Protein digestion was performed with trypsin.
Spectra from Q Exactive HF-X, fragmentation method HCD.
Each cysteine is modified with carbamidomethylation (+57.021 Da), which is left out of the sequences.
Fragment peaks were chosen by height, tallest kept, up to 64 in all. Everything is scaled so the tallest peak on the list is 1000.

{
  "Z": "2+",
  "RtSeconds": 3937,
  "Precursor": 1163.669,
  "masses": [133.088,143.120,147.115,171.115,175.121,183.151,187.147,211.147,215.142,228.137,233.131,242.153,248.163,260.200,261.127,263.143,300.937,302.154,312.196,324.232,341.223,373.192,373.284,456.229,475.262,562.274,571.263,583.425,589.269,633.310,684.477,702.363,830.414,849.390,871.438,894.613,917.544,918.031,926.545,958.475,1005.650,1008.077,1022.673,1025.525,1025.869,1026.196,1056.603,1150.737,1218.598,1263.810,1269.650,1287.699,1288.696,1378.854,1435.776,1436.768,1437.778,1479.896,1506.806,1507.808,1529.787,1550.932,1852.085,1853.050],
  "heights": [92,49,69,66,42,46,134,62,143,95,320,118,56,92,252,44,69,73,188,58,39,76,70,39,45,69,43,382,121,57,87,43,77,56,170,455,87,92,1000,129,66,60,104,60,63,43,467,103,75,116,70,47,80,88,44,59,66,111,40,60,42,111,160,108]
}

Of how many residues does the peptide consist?
It contains 21 residues.

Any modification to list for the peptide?
None.

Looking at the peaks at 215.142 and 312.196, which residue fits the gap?
The residue matching the gap of 97.054 is proline (P), residue mass 97.053.

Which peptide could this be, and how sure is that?
TLPYPGFATDLQQPLTPLLLK (almost certain, 99%)

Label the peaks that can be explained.
147.115 = y1+; 260.200 = y2+; 373.284 = y3+; 583.425 = y5+; 684.477 = y6+; 894.613 = y8+; 1022.673 = y9+; 1150.737 = y10+; 1263.810 = y11+; 1378.854 = y12+; 1479.896 = y13+; 1550.932 = y14+; 1852.085 = y17+; 926.545 = y17++; 1008.077 = y18++; 1056.603 = y19++; 215.142 = b2+; 312.196 = b3+; 475.262 = b4+; 1529.787 = b14+; 1005.650 = y9-NH3+; 917.544 = y17-H2O++; 918.031 = y17-NH3++; 187.147 = a2+; 183.151 = internal LP-CO; 211.147 = internal LP; 233.131 = internal PY-CO; 242.153 = internal LQ; 261.127 = internal PY; 302.154 = internal PGF; 324.232 = internal PLL; 373.192 = internal PGFA; 562.274 = internal PYPGF; 589.269 = internal PGFATD; 633.310 = internal PYPGFA